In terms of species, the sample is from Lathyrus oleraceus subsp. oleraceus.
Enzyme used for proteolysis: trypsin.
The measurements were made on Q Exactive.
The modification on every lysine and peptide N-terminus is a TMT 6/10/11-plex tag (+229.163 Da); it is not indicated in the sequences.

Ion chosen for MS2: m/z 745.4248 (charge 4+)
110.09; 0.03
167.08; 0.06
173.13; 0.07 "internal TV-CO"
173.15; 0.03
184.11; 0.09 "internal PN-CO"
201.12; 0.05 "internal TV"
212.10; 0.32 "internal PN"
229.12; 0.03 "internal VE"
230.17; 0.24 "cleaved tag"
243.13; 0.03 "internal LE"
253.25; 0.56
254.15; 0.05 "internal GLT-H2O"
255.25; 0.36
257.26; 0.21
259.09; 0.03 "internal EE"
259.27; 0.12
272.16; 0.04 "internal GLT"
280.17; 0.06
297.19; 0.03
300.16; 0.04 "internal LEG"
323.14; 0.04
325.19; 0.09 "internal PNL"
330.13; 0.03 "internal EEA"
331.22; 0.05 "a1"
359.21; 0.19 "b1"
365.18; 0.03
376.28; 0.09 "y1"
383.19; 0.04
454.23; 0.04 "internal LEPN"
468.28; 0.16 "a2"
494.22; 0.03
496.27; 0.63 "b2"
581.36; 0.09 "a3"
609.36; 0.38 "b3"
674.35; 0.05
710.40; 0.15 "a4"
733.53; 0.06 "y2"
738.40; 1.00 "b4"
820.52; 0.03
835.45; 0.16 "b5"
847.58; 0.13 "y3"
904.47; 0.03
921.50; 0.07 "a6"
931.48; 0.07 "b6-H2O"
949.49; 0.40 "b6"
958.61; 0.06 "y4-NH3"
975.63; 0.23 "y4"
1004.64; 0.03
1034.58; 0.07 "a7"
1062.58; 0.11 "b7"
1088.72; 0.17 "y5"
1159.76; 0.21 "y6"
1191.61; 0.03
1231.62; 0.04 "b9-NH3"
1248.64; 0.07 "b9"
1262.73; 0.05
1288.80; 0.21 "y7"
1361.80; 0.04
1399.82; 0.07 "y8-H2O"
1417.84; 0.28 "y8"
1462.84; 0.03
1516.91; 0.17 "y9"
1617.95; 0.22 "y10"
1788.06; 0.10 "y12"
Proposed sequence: EHLEPNLEGLTVEEAIQNKK (0.99)
Elemental formula: C123[13C]12H223N30[15N]3O41 | Precursor mass error: +0.3 ppm | Share of listed intensity explained: 78% | Stretches of unproven order: none